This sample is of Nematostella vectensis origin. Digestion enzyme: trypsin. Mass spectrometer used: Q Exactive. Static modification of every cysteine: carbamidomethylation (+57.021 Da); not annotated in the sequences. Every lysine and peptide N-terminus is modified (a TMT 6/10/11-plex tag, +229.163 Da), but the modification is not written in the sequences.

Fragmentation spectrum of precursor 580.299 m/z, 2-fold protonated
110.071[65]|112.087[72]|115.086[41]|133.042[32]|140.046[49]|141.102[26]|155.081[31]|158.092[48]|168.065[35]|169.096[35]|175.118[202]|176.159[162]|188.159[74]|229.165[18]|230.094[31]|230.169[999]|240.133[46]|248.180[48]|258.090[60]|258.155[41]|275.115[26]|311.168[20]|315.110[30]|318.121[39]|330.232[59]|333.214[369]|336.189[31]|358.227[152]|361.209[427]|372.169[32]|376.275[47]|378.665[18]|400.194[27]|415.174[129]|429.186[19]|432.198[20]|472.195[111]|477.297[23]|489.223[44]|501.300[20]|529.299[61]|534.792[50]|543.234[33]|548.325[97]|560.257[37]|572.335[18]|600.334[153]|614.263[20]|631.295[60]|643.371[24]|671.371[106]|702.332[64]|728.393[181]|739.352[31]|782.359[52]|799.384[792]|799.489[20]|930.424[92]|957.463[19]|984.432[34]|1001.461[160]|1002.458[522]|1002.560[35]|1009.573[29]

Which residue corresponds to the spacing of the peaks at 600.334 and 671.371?
Peak-to-peak difference 71.037; matches alanine (A), residue mass 71.037.

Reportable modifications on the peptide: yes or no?
No modification to report.

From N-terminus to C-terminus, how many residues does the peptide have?
Residue count: 9.

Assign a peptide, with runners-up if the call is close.
MPAAAGPCR
Confidence in the match: confident, 99%
Also possible: none found

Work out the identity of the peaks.
112.087 immonium R-NH3
133.042 immonium C(cam)
141.102 int PA-CO
155.081 int GP
158.092 y1-NH3
169.096 int PA
175.118 y1
230.094 int PC-CO
230.169 cleaved tag
240.133 int PAA
258.090 int PC
311.168 int PAAA
315.110 int GPC
318.121 y2-NH3
333.214 a1
361.209 b1
400.194 y8^2
415.174 y3-NH3
432.198 y3
472.195 y4-NH3
489.223 y4
501.300 a3
529.299 b3
543.234 y5-NH3
560.257 y5
600.334 b4
614.263 y6-NH3
631.295 y6
671.371 b5
702.332 y7
728.393 b6
782.359 y8-NH3
799.384 y8